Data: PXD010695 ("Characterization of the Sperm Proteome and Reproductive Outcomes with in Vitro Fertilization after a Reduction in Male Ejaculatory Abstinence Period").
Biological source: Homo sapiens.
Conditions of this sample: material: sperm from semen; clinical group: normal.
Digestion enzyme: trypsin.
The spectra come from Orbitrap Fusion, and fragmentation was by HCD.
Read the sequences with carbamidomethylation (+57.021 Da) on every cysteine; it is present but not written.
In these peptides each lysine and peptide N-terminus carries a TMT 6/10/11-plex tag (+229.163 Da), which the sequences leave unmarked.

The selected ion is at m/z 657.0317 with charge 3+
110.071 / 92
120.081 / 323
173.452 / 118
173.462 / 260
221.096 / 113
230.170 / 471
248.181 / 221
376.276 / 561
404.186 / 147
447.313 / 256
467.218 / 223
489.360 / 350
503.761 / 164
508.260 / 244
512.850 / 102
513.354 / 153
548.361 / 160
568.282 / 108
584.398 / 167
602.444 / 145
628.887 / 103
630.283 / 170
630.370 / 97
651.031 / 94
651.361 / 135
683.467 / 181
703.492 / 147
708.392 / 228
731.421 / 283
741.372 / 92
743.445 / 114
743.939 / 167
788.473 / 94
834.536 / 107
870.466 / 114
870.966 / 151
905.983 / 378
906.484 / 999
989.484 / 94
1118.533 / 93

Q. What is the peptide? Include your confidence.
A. YDNLRDEMTIIK
Est. probability: 0.99

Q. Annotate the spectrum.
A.
| m/z | ion |
|---|---|
| 230.170 | whole tag |
| 376.276 | y1 |
| 489.360 | y2 |
| 503.761 | b6 2+ |
| 508.260 | b2 |
| 568.282 | b7 2+ |
| 602.444 | y3 |
| 651.031 | precursor-H2O 3+ |
| 651.361 | precursor-NH3 3+ |
| 703.492 | y4 |
| 731.421 | y10 2+ |
| 834.536 | y5 |
| 989.484 | b6-NH3 |
| 1118.533 | b7-NH3 |

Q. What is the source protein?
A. Unconventional myosin-Vb (MYO5B, Q9ULV0), residues 1081 to 1092.

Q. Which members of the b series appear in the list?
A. b2, b6 and b7.

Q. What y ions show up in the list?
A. y1, y2, y3, y4, y5 and y10.